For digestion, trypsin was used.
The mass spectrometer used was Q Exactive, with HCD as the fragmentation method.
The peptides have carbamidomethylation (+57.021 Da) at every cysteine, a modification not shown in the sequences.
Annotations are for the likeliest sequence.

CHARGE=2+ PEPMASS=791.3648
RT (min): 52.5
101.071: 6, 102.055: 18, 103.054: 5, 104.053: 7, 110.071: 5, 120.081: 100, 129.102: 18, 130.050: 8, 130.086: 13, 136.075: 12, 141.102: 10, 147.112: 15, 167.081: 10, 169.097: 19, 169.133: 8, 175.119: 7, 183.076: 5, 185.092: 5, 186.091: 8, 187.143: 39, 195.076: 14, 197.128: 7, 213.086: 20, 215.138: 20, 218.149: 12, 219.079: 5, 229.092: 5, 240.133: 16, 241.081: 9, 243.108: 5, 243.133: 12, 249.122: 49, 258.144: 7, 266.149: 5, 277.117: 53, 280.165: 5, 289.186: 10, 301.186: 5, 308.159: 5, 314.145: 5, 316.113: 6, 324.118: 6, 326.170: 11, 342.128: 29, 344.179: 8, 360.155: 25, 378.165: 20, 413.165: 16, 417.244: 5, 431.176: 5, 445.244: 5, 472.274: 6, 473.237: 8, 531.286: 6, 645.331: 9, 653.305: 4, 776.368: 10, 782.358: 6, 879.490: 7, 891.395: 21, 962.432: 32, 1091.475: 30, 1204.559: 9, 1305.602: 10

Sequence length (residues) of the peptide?
It has 14 residues.

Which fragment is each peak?
147.112,y1
218.149,y2
289.186,y3
417.244,y4
531.286,y5
645.331,y6
776.368,y7
891.395,y8
962.432,y9
1091.475,y10
1204.559,y11
1305.602,y12
653.305,y12^2
277.117,b2
378.165,b3
129.102,y1-H2O
130.086,y1-NH3
360.155,b3-H2O
473.237,b4-H2O
249.122,a2
782.358,prec-H2O^2
187.143,internal TL-CO
197.128,internal TL-H2O
215.138,internal TL
229.092,internal NN
243.108,internal NQ
243.133,internal LE
314.145,internal NQA
316.113,internal EAD
326.170,internal ETL-H2O
344.179,internal ETL
101.071,Q immonium
102.055,E immonium
104.053,M immonium
120.081,F immonium

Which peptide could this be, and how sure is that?
FETLEADMNNQAAK
Reliability: confident

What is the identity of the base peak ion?
m/z 120.081 represents F immonium, namely the immonium ion of phenylalanine.

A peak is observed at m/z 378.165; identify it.
The annotation at m/z 378.165 is b3, which stands for the first 3 residues (FET), charge 1+.